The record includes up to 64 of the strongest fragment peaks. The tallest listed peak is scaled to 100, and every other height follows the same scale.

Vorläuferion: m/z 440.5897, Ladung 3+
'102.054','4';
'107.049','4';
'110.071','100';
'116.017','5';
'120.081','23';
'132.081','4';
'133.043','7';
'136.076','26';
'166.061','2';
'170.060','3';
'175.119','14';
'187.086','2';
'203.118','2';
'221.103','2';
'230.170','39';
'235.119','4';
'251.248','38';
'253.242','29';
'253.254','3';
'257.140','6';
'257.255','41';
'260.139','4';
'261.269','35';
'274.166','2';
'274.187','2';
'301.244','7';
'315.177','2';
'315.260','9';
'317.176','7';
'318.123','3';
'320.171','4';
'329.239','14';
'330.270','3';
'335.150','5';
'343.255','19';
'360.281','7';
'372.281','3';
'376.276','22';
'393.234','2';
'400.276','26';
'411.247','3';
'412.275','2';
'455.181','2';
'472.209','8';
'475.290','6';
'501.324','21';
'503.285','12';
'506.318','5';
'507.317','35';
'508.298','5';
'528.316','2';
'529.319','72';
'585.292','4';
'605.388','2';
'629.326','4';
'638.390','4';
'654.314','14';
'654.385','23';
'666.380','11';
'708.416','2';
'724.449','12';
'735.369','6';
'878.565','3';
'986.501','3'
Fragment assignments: 376.276 = y1 +K[TMT6plex] | 507.317 = y2 +M | 654.385 = y3 +F | 329.239 = b1 +[TMT6plex]-V | 400.276 = b2 +A | 529.319 = b3 +E | 666.380 = b4 +H | 301.244 = a1 | 372.281 = a2 | 501.324 = a3 | 102.054 = immonium E | 110.071 = immonium H | 120.081 = immonium F | 230.170 = whole tag
Match: [TMT6plex]-VAEHFMK[TMT6plex], confident, 99%
Modifications: a TMT 6/10/11-plex tag on the N-terminus and a TMT 6/10/11-plex tag on K7
Error: -0.0 ppm
Explained intensity: 50%
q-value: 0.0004
Source protein: Metalloendopeptidase (MGAL_10B038792, A0A8B6CNH6)
Measured neutral mass: 1318.747 Da
Residues whose order the peaks leave open: none

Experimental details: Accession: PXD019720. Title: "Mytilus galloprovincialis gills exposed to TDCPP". Taxonomy: Mytilus galloprovincialis. Experimental condition: run type: fraction series; material: gills; mixed conditions: control, solvent control (acetone) and TDCPP 10 µg/L at 7 and 28 days; extract: high pH reversed-phase peptide fraction; fraction: fraction 6. Protease for the digest: trypsin. The spectra were recorded on LTQ Orbitrap Elite.